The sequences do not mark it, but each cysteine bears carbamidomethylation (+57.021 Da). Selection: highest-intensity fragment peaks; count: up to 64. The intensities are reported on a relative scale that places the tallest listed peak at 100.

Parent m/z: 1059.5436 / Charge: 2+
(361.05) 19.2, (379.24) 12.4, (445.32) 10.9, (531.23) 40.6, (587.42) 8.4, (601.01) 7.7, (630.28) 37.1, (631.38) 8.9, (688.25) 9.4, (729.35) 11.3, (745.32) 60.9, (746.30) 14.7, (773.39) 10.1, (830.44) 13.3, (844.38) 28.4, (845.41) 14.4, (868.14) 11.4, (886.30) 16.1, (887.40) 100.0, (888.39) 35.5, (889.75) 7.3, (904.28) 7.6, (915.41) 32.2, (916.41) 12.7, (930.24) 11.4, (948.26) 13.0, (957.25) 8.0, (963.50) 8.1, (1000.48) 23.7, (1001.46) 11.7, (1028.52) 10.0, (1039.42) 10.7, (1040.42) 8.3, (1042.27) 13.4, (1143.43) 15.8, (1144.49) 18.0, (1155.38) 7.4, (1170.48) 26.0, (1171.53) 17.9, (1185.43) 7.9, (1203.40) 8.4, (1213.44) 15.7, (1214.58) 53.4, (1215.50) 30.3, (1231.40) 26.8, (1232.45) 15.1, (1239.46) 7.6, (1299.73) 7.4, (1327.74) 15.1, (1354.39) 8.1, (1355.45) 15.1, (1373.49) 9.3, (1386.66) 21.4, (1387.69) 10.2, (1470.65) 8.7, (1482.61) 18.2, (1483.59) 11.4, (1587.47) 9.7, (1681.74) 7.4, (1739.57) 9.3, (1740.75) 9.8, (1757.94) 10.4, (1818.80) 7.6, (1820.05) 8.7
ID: WISDTESELGLGTVVAVDAR
Confidence in the match: 0.99
Modifications: none
Formula: C92H148N24O33
Calculated mass: 2117.0641 Da
Precursor error: +4.1 ppm
Cleavages seen: 11 of 19
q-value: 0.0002
From protein: RNA polymerase-associated protein RapA (rapA, P60241)
Species: Escherichia coli
Precursor neutral mass: 2117.073 Da
Marked peaks: 361.05: y(3), 531.23: y(5), 630.28: y(6), 631.38: y(6) isotope, 729.35: y(7), 830.44: y(8), 887.40: y(9), 888.39: y(9) isotope, 930.24: b(8)-H2O, 948.26: b(8), 1000.48: y(10), 1001.46: y(10) isotope, 1039.42: y(11)-H2O, 1040.42: y(11)-H2O isotope, 1170.48: y(12), 1171.53: y(12) isotope, 1213.44: b(11)-H2O, 1231.40: b(11), 1232.45: b(11) isotope, 1299.73: y(13), 1386.66: y(14), 1387.69: y(14) isotope, 1470.65: b(14)-H2O, 1757.94: b(17), 1818.80: y(18)

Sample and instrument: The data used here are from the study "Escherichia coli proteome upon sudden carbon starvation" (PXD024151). Taxonomy: Escherichia coli. Recorded for this sample: material: cells. The proteins had been digested by trypsin. Data were collected with CID fragmentation on LTQ Orbitrap Elite. Fragment m/z values are accurate only to about 0.5.